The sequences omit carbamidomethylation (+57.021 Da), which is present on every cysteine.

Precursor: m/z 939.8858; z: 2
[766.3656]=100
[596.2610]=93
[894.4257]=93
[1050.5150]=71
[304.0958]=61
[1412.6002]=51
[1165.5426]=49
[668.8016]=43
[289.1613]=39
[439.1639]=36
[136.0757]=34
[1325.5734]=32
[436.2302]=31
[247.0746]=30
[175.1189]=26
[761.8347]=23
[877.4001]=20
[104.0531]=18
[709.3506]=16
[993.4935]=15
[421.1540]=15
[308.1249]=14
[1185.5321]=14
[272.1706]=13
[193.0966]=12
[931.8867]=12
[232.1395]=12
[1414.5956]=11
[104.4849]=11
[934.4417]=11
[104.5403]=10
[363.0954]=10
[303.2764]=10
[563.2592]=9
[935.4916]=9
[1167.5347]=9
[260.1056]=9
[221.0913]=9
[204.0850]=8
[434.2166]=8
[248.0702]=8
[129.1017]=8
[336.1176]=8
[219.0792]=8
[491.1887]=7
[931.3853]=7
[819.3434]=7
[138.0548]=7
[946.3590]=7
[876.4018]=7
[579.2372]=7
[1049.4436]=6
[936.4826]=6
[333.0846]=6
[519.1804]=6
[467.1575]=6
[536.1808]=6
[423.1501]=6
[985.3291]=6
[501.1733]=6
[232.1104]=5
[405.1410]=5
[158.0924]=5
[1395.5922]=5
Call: MDGYSCDGVQGICFGGR
Conf.: confident, 99%
PTMs: only the fixed ones | Cleavages seen: 15 of 16 | Protein match: Disintegrin and metalloproteinase domain-containing protein 22 (ADAM22, Q9P0K1) | Residues: 530-546 | Organism: Homo sapiens | Observed mass: 1877.757 Da | Residues whose order the peaks leave open: M1-D2
Fragment annotation: {"Imm-M": 104.0531, "Imm-Y": 136.0757, "y1-17": 158.0924, "y1": 175.1189, "int. GY-28": 193.0966, "a2": 219.0792, "int. GY": 221.0913, "y2": 232.1395, "b2": 247.0746, "int. SC": 248.0702, "y3": 289.1613, "b3": 304.0958, "int. GYS": 308.1249, "int. CDG": 333.0846, "int. DGY": 336.1176, "int. SCD": 363.0954, "int. DGYS": 423.1501, "y4": 436.2302, "a4": 439.1639, "b4": 467.1575, "b5-18": 536.1808, "y5-17": 579.2372, "y5": 596.2610, "y6": 709.3506, "y7": 766.3656, "y8-17": 877.4001, "y8": 894.4257, "y9": 993.4935, "y10": 1050.5150, "y11": 1165.5426, "y12": 1325.5734, "y13": 1412.6002}

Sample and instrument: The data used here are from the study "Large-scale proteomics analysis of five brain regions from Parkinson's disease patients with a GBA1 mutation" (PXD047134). organism=Homo sapiens. Non-targeted proteomics of post-mortem brain tissue from Parkinson's disease patients with a GBA1 mutation, idiopathic Parkinson's disease patients and matched controls. The study asks how protein levels and pathways differ between these groups across five brain regions. Conditions of this sample: material: brain tissue; clinical group: idiopathic Parkinson's disease. Protease used: trypsin. Note that the data were acquired on Q Exactive HF with HCD fragmentation.